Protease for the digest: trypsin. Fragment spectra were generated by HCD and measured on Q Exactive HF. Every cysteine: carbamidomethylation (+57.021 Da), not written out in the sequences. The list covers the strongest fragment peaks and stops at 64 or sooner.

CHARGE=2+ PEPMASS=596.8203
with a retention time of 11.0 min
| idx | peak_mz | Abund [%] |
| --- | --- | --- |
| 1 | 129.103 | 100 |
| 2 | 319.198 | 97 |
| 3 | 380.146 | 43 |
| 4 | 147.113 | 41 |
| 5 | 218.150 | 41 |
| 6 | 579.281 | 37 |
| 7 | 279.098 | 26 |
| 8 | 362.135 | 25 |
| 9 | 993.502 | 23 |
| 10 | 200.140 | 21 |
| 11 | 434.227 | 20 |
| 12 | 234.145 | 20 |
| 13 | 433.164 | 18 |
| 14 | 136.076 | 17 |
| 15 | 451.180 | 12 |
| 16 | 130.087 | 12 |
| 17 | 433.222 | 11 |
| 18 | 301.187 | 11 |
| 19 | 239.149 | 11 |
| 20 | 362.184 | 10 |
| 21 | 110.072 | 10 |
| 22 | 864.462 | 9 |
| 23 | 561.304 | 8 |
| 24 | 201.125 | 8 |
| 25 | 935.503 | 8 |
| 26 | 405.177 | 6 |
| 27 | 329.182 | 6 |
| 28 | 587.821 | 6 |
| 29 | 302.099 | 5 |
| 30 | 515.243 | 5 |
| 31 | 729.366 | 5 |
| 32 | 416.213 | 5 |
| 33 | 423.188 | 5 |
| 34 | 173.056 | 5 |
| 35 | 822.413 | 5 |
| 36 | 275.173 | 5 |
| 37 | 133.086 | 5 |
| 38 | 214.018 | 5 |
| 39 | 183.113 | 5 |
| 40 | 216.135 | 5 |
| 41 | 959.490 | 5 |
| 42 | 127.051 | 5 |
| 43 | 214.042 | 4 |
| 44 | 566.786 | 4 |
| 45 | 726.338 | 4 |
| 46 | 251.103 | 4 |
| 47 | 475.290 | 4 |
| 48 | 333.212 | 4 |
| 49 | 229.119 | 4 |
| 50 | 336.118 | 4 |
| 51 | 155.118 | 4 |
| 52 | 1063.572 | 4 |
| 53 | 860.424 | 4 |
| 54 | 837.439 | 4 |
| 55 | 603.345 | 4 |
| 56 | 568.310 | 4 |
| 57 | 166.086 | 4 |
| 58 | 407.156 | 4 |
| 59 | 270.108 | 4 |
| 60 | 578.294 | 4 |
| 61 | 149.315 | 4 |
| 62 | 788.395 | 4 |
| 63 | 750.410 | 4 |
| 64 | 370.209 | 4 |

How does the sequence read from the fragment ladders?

Precursor m/z 596.8203, charge 2+, neutral mass 1191.626 Da.

The y series goes from the C-terminus, and its starting value is water plus a proton (19.018):
y1 147.113: +128.095 = K
y2 234.145: +87.032 = S
y3 333.212: +99.067 = V
y5 475.290: +142.078 = a gap consistent with A + A
y6 603.345: +128.055 = Q
y7 750.410: +147.065 = F
y8 864.462: +114.052 = N
y9 993.502: +129.040 = E
From the last y ion to the whole peptide (MH+): 199.13 = possibly A + K

b series, reading in from the N-terminus, initial value a proton (1.007):
b2 200.140: +199.133 = possibly A + K
b3 329.182: +129.042 = E
b 860.424: +531.242 = an open gap
b 959.490: +99.066 = V
Gap from the last b ion to MH+ - H2O: 215.13 = possibly K + S

Putting the steps together: [199.133 Da]ENFQ[142.078 Da]VSK. This is not a full sequence.

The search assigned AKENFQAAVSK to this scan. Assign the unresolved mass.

AK accounts for the 199.133 gap (calc. 199.132).
AA accounts for the 142.078 gap (calc. 142.074).
Peptide mass: 1191.625 Da (calculated).

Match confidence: almost certain
Fragment annotation: 129.103 is y1-H2O, 130.087 is y1-NH3, 147.113 is y1, 183.113 is b2-NH3, 200.140 is b2, 216.135 is y2-H2O, 234.145 is y2, 301.187 is a3, 329.182 is b3, 333.212 is y3, 370.209 is int. QAAV, 475.290 is y5, 561.304 is y10++, 587.821 is precursor-H2O++, 603.345 is y6, 750.410 is y7, 860.424 is b8, 864.462 is y8, 959.490 is b9, 993.502 is y9